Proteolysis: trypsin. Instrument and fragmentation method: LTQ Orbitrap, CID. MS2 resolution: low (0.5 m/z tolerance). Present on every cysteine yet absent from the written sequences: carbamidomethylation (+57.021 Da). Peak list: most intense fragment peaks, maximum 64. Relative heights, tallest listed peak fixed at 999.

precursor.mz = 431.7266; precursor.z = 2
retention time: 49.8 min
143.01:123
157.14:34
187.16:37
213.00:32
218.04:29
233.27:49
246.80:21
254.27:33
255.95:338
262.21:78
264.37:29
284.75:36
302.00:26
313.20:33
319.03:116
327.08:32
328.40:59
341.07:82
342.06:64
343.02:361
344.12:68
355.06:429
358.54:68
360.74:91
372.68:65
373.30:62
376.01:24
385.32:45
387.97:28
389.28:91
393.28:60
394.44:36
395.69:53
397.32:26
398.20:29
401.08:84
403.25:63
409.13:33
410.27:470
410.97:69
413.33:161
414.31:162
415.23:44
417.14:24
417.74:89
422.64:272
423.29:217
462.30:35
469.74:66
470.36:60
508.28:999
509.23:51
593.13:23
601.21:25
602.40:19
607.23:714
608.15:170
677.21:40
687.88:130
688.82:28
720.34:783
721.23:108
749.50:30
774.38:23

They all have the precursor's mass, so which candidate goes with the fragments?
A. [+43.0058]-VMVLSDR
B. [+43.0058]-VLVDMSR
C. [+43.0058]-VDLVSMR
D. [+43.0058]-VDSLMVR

(B)
b and y ions matched: 5 for A, 13 for B, 7 for C and 4 for D.

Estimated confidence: 90%
Identified fragments:
  143.01 b1
  157.14 y1-H2O
  255.95 b2
  262.21 y2
  355.06 b3
  360.74 y6 2+
  393.28 y3
  422.64 p-H2O 2+
  508.28 y4
  509.23 y4 13C
  601.21 b5
  607.23 y5
  608.15 y5 13C
  720.34 y6
  721.23 y6 13C